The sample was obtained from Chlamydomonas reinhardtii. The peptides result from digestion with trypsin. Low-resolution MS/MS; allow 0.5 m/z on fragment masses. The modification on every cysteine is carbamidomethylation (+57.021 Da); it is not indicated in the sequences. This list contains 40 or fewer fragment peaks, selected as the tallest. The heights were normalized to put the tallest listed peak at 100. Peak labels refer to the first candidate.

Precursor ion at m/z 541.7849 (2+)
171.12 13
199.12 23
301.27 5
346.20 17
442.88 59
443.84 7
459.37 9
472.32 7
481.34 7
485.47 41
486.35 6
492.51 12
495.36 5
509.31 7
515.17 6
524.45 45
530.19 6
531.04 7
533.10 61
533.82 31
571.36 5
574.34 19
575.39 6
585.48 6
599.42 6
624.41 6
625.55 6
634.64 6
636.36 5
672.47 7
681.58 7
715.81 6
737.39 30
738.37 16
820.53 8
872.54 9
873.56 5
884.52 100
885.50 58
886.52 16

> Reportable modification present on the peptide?
No modifications to list.

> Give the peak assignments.
- a2, 171.12
- b2, 199.12
- y3 or b3, 346.20
- y7++, 442.88
- y4, 459.37
- a4, 481.34
- y8++, 492.51
- b4, 509.31
- precursor-H2O++, 533.10
- y5, 574.34
- y5 13C, 575.39
- b5, 624.41
- y6, 737.39
- y6 13C, 738.37
- y7, 884.52
- y7 13C, 885.50

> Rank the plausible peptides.
  VVFYDLNGR (prob. 99%)